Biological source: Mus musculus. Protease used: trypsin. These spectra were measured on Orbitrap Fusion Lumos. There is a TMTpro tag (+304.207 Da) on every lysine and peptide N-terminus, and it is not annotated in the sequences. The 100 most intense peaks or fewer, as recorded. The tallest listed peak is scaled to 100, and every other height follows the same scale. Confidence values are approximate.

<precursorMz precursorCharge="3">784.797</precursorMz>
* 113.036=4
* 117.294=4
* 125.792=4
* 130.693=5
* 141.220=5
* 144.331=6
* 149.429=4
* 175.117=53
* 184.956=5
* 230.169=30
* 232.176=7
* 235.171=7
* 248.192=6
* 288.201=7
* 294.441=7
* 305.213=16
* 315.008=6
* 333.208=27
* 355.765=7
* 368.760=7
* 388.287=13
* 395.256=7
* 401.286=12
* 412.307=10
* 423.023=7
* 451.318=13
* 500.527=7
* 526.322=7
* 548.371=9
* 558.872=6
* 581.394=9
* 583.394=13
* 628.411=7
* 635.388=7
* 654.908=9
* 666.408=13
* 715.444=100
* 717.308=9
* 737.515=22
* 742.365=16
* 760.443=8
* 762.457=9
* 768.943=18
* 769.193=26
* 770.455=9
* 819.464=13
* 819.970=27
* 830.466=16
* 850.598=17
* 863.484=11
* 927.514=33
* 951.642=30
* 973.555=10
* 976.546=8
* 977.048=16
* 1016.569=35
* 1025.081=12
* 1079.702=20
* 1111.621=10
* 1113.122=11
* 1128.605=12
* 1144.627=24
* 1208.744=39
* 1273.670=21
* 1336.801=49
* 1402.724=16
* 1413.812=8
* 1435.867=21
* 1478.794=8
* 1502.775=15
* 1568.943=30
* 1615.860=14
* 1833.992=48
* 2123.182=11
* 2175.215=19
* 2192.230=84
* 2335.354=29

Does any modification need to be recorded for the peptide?
No modification to report.

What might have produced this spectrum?
KLTQEQVSDSQVLIR - 99%

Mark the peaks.
175.117 is y1 | 288.201 is y2 | 305.213 is intact tag | 401.286 is y3 | 628.411 is y5 | 715.444 is y6 | 737.515 is b1 | 819.464 is b9^2 | 830.466 is y7 | 850.598 is b2 | 951.642 is b3 | 976.546 is b12^2 | 977.048 is b12^2 13C | 1016.569 is y9 | 1079.702 is b4 | 1144.627 is y10 | 1208.744 is b5 | 1273.670 is y11 | 1336.801 is b6 | 1435.867 is b7 | 1502.775 is y13 | 1615.860 is y14